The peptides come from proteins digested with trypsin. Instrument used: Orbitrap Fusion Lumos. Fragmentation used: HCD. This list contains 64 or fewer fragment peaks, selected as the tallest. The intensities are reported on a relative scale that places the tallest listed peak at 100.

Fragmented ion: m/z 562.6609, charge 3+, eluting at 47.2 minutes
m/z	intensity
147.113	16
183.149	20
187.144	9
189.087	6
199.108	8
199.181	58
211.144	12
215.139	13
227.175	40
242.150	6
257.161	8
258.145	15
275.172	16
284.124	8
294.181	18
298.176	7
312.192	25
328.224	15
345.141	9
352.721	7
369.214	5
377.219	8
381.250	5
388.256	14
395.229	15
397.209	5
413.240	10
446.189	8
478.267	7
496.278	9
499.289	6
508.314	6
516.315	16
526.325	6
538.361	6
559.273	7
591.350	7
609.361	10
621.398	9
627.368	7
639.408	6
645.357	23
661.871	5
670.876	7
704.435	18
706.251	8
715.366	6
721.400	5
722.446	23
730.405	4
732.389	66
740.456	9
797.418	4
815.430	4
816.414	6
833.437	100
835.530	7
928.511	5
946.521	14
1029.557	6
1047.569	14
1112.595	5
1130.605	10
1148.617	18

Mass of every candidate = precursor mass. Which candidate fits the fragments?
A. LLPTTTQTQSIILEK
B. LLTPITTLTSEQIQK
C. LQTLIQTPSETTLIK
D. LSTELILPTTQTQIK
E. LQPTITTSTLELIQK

Answer: B, LLTPITTLTSEQIQK. b and y ions matched in the spectrum: 5 for A, 16 for B, 3 for C, 2 for D and 4 for E.

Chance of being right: 99%
Peak assignments:
y7: 833.437
y6: 732.389
a2: 199.181
b2: 227.175
internal-LTP: 312.192
b7-H2O: 722.446
y5: 645.357
internal-PI-CO: 183.149
y10: 1148.617
internal-LTP-H2O: 294.181
y2: 275.172
y4: 516.315
y1: 147.113
y2-NH3: 258.145
b3: 328.224
y9: 1047.569
y8: 946.521
y3: 388.256
internal-LT: 215.139
internal-PI: 211.144
y10-H2O: 1130.605
internal-TPIT: 413.240
b7: 740.456
internal-LT-CO: 187.144
b6-H2O: 621.398
internal-SEQ: 345.141
y2-H2O: 257.161
internal-TP: 199.108
internal-TSEQ: 446.189
b8-H2O: 835.530
y12-H2O²⁺: 670.876
internal-PITTLT: 627.368
y7-NH3: 816.414
internal-PITTL: 526.325
b5: 538.361
internal-QI: 242.150
y4-NH3: 499.289
b6: 639.408
internal-TS: 189.087
y9-H2O: 1029.557
y6-NH3: 715.366
y13-H2O²⁺: 721.400
y8-H2O: 928.511
y13²⁺: 730.405
y7-H2O: 815.430